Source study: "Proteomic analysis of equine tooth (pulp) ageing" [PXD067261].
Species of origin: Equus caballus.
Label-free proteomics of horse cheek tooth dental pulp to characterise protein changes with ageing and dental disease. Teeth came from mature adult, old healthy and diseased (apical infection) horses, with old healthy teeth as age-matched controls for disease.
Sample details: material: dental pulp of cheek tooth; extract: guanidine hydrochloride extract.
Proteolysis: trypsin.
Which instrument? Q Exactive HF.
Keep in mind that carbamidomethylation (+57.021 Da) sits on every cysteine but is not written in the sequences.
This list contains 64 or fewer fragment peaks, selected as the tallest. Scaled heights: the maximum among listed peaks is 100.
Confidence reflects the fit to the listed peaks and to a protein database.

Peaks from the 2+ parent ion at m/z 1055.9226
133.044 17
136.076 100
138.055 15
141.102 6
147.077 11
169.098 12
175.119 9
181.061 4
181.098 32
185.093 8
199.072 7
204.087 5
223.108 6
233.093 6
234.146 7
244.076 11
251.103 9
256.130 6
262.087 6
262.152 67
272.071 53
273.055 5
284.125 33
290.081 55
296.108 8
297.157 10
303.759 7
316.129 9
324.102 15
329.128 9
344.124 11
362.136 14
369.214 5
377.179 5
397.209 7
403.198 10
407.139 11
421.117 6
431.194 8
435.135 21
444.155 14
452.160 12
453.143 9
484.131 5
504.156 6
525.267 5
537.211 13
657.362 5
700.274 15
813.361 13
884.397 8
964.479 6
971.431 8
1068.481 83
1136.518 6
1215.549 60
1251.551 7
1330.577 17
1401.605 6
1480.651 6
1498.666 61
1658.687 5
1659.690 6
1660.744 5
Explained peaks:
133.044  immonium C(cam)
136.076  immonium Y
141.102  int PA-CO
169.098  int PA
175.119  y1+
185.093  int PS
256.130  int PSA
262.087  a2+
262.152  y2+
272.071  b2-H2O+
284.125  int PAD
290.081  b2+
296.108  int CY-CO
324.102  int CY
329.128  int CPA
369.214  int PSAL
377.179  y3+
403.198  int FPSA
431.194  int PADF
435.135  b3-H2O+
444.155  int CPAD
453.143  b3+
484.131  int CYC
537.211  y4+
700.274  y5+
813.361  y6+
884.397  y7+
971.431  y8+
1068.481  y9+
1215.549  y10+
1330.577  y11+
1401.605  y12+
1480.651  y13-H2O+
1498.666  y13+
1658.687  y14+
1659.690  y14+ iso1
Putative peptide: ECYCPADFPSALYCDSR
Estimated confidence: 99%
Lower-ranked matches: -
PTMs: only the fixed ones | Theoretical neutral mass: 2109.8230 Da | Mass error: +3.6 ppm | Bond coverage: 15 of 16 | Species: Equus caballus